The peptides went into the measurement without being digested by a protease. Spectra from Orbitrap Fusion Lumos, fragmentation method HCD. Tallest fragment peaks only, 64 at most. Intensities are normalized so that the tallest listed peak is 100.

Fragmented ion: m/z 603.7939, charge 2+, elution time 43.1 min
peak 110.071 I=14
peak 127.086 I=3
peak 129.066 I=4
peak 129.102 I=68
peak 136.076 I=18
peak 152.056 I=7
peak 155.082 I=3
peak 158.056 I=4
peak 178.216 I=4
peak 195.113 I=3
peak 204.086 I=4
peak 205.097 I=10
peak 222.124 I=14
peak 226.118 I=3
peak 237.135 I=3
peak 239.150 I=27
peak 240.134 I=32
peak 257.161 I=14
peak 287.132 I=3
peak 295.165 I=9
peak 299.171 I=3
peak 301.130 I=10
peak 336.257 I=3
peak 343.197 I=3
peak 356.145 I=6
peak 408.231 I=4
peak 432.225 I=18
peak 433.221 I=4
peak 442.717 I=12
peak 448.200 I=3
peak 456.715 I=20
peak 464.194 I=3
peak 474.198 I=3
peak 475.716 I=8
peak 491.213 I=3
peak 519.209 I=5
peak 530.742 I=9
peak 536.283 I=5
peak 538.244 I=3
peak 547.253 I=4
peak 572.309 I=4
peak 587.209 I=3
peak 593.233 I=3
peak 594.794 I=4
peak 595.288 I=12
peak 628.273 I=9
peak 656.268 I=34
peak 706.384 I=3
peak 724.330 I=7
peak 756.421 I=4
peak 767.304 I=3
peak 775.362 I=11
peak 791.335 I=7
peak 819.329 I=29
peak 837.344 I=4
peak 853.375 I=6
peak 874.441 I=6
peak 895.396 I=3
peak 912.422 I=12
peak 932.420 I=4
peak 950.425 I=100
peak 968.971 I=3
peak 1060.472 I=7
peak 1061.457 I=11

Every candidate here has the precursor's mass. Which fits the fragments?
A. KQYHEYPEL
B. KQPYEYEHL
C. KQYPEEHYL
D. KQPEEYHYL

Candidate D. b and y ions matched in the spectrum: 4 for A, 5 for B, 9 for C and 12 for D.

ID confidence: confident
Interpreted peaks: 110.071: imm. H | 136.076: imm. Y | 226.118: QP internal | 239.150: b2-H2O | 240.134: b2-NH3 | 257.161: b2 | 295.165: y2 | 301.130: YH internal | 356.145: PEE internal | 432.225: y3 | 448.200: b7-NH3 2+ | 456.715: b7 2+ | 464.194: YHY internal | 475.716: y7 2+ | 519.209: PEEY internal | 530.742: y8-H2O 2+ | 538.244: b8 2+ | 593.233: EYHY internal | 594.794: parent-H2O 2+ | 595.288: y4 | 656.268: PEEYH internal | 724.330: y5 | 775.362: b6 | 819.329: PEEYHY internal | 853.375: y6 | 895.396: b7-NH3 | 912.422: b7 | 932.420: y7-H2O | 950.425: y7 | 1060.472: y8-H2O | 1061.457: y8-NH3